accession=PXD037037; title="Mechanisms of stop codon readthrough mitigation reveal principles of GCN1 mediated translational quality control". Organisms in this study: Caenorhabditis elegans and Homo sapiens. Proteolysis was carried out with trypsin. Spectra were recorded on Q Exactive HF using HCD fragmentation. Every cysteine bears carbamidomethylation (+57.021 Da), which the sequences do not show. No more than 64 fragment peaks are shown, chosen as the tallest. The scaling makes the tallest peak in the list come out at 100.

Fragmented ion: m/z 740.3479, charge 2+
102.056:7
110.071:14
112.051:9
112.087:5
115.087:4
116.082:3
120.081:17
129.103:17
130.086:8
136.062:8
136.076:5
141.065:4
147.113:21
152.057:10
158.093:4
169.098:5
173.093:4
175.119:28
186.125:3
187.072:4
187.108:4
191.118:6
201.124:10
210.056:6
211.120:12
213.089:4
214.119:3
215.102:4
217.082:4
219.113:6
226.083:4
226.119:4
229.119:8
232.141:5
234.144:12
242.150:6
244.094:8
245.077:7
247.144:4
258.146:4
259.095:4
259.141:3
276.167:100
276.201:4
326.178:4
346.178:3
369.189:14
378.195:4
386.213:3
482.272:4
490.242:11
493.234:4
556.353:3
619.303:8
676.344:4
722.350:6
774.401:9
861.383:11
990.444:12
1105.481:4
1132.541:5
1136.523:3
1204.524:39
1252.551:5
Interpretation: ARFDANADEVDTR
ID confidence: 99%
Modified residues: none | Theoretical neutral mass: 1478.6750 Da | Backbone bonds with an ion: 7 of 12 | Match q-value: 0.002 | Source protein: NADH dehydrogenase [ubiquinone] 1 beta subcomplex subunit 9 (C16A3.5, Q18036) | Taxon: Caenorhabditis elegans | Residues the ladder does not order: A1-R2, A5-D8, V10-D11
Assigned peaks:
ion	m/z
immonium E	102.056
immonium R-NH3	112.087
immonium F	120.081
y1-NH3+	158.093
y1+	175.119
internal DA	187.072
internal VD-CO	187.108
internal EV-CO	201.124
b2-NH3+	211.120
internal VD	215.102
internal DT	217.082
internal EV	229.119
internal DE	245.077
y2-NH3+	259.141
y2+	276.167
b4+	490.242
y5+	619.303
b8+	861.383
b9+	990.444
y10+	1105.481
b11+	1204.524
y11+	1252.551